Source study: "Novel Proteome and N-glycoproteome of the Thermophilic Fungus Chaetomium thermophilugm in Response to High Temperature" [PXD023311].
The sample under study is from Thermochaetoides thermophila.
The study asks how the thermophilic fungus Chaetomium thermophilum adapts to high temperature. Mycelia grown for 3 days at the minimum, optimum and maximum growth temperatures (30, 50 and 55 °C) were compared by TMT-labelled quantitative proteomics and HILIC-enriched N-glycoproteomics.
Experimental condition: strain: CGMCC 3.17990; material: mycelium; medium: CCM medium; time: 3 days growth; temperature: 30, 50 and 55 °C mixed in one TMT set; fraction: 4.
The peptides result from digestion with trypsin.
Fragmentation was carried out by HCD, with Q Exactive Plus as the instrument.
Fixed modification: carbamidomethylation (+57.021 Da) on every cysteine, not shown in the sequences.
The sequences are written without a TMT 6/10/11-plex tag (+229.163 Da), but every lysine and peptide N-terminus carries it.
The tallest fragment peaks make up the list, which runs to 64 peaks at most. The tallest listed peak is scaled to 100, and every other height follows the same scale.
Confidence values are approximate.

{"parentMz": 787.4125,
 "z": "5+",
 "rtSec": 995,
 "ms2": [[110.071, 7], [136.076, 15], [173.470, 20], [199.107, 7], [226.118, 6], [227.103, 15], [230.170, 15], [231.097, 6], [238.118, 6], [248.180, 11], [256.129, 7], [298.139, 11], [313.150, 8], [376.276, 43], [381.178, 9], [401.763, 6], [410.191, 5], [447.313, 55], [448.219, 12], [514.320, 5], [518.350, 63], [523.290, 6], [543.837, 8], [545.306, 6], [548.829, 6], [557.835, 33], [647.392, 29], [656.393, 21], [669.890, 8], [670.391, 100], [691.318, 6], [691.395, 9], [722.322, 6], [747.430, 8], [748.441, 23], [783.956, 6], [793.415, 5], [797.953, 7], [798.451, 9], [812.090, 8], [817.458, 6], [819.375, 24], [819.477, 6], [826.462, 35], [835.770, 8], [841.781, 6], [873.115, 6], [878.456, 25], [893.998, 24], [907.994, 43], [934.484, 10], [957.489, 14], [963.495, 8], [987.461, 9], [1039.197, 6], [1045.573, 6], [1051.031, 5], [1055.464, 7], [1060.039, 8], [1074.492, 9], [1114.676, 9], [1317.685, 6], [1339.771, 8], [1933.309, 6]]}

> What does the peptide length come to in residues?
Its length is 35 residues.

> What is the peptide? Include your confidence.
  ASGKPAGSPQPGTGYPPGSSHGAQPASPEATEAAK [99%]

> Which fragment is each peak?
376.276  y1
447.313  y2
518.350  y3
647.392  y4
748.441  y5
819.477  y6
1045.573  y8
523.290  y8 2+
1060.039  y20 2+
401.763  b4 2+
514.320  b7 2+
557.835  b8 2+
1339.771  b10
670.391  b10 2+
747.430  b12 2+
797.953  b13 2+
826.462  b14 2+
907.994  b15 2+
812.090  b22 3+
835.770  b23 3+
878.456  b24 3+
963.495  b27 3+
1051.031  y20-H2O 2+
548.829  b8-H2O 2+
817.458  b14-H2O 2+
199.107  PE-CO internal
226.118  PQ internal
227.103  PE internal
231.097  TE internal
238.118  PGT-H2O internal
256.129  PGT internal
298.139  PEA internal
313.150  SPQ internal
110.071  H immonium
136.076  Y immonium
230.170  tag ion
798.451  b13 2+ iso1

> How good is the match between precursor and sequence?
Using the theoretical m/z of 787.4127, one obtains an error of -0.3 ppm.

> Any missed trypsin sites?
None were missed.

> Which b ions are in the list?
b4, b7, b8, b10, b12, b13, b14, b15, b22, b23, b24 and b27.

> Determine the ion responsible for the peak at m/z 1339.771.
m/z 1339.771 = b10; the first 10 residues (ASGKPAGSPQ), charge 1+.